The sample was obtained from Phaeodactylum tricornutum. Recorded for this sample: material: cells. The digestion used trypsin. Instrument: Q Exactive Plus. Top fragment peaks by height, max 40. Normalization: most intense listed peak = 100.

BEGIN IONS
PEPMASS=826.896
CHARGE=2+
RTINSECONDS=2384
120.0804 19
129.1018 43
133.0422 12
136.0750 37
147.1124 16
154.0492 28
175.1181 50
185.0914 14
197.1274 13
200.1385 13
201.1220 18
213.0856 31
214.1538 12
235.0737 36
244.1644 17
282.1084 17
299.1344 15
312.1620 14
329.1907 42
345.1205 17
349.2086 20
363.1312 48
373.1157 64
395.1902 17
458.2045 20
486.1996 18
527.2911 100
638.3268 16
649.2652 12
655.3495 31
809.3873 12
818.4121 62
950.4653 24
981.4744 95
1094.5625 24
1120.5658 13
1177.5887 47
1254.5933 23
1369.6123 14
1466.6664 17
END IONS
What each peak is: 175.12 y1+; 329.19 y3+; 527.29 y5+; 655.35 y6+; 818.41 y7+; 981.47 y8+; 1094.56 y9+; 1254.59 y10+; 1369.61 y11+; 1466.67 y12+; 312.16 y3-NH3+; 638.33 y6-NH3+; 185.09 internal SP; 213.09 internal PD; 373.12 internal PDC(cam); 486.20 internal PDC(cam)I; 649.27 internal PDC(cam)IY; 133.04 Imm-C(cam); 136.08 Imm-Y
Proposed sequence: VSPDC(cam)IYYQPTPGR
Conf.: highly likely
Runners-up: -
Elemental formula: C73H109N19O23S; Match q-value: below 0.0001; From protein: Aminotransferase class I/classII large domain-containing protein (PTTT1_LOCUS54659, A0A8J9T849); Protein's organism: Phaeodactylum tricornutum; Measured neutral mass: 1651.777 Da; Residues whose order the peaks leave open: V1-S2, P10-T11, P12-G13